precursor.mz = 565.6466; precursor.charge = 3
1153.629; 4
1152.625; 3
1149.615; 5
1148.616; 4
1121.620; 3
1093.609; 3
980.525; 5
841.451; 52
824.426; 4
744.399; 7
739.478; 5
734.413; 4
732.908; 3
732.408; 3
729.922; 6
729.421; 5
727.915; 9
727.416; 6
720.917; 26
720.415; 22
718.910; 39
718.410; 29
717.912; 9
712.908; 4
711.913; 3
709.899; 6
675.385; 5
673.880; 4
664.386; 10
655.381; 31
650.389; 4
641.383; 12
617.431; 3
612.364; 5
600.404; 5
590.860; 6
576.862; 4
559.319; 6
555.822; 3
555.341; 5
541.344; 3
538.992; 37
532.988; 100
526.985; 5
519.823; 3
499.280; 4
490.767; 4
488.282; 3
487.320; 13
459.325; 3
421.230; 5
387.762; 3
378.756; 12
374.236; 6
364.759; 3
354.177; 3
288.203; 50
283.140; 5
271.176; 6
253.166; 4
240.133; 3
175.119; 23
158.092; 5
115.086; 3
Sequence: [+304.2071]-S[+79.9663]LLRPGQAAELR
Conf.: 0.99
Modified residues: a TMTpro tag on the N-terminus and phosphorylation on S1
Mass error: -1.3 ppm
Intensity explained: 54%
Backbone bonds with an ion: 9 of 11
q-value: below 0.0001
From protein: Dedicator of cytokinesis protein 10 (DOCK10, Q96BY6)
Residues the ladder does not order: G6-Q7, A9-E10
Labelled peaks: {"y1": 175.119, "y2": 288.203, "y4": 488.282, "y5": 559.319, "y7": 744.399, "y8": 841.451, "y8++": 421.230, "y9++": 499.280, "y10++": 555.822, "y11++": 612.364, "y1-NH3": 158.092, "y2-NH3": 271.176, "y8-NH3": 824.426, "y9-NH3": 980.525, "y9-NH3++": 490.767, "y10-NH3": 1093.609, "b2-H3PO4": 487.320, "b3-H3PO4": 600.404, "b4-H3PO4++": 378.756, "b7-H3PO4++": 519.823, "b8-H3PO4++": 555.341, "b9-H3PO4++": 590.860, "b10-H3PO4++": 655.381, "precursor-H3PO4+++": 532.988, "int(PGQ)": 283.140, "int(PGQA)": 354.177}

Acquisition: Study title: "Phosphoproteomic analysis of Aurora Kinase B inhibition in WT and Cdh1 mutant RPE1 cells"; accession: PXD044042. The biological material was derived from Homo sapiens. Recorded for this sample: strain: RPE1; material: cells; tmt mix: wild type and Cdh1 mutant, barasertib and untreated. Digestion was done with trypsin. Recorded with HCD fragmentation (instrument: Orbitrap Eclipse).